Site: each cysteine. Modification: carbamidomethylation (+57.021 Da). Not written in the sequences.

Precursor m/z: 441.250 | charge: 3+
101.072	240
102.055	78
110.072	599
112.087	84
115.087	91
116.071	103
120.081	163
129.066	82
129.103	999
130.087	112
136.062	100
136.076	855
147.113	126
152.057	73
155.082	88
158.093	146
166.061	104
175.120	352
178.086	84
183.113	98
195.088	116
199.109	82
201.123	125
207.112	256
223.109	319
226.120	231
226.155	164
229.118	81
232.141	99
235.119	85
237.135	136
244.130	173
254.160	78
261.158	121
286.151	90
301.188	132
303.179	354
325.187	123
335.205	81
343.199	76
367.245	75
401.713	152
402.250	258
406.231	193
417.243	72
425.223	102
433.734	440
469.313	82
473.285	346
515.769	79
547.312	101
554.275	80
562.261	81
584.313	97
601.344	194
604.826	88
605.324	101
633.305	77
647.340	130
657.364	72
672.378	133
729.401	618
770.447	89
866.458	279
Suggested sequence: IDKVHGAQAVAGR [almost certain]
Theoretical neutral mass: 1320.7262 Da
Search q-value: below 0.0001
Protein: EBP domain-containing protein (NCU03752, Q1K7C1)
Protein positions: 108-120
Interpreted peaks:
mz,ion
729.40,y8
110.07,H immonium
433.73,y9 2+
303.18,y3
175.12,y1
473.29,y5
866.46,y9
402.25,y4
101.07,Q immonium
601.34,y6
158.09,y1-NH3
672.38,y7
201.12,a2
425.22,y9-NH3 2+
605.32,y12 2+ M+1
547.31,y11 2+
232.14,y2
584.31,y6-NH3
286.15,y3-NH3
604.83,y12 2+
112.09,R-NH3 immonium
229.12,b2
343.20,int DKV

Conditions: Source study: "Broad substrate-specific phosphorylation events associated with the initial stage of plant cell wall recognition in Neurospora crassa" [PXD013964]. Sample organism: Neurospora crassa. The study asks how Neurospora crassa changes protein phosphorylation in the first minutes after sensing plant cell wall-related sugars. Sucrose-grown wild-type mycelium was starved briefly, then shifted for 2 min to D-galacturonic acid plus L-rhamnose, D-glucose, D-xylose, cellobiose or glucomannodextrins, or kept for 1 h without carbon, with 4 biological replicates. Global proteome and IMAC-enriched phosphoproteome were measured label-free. Mycelia lysed, reduced, alkylated, trypsin digested, C18 desalted; 200 µg peptides enriched for phosphopeptides by Fe3+-NTA IMAC; label-free LC-MS/MS on Q Exactive (HF) for global and phospho-proteome. Recorded for this sample: strain: FGSC 2489; genotype: wild type; medium: Vogel's salts, pre-grown on 2% sucrose; treatment: cellobiose; dose: 0.5%; time: 2 minute. The protein sample was treated with trypsin for digestion.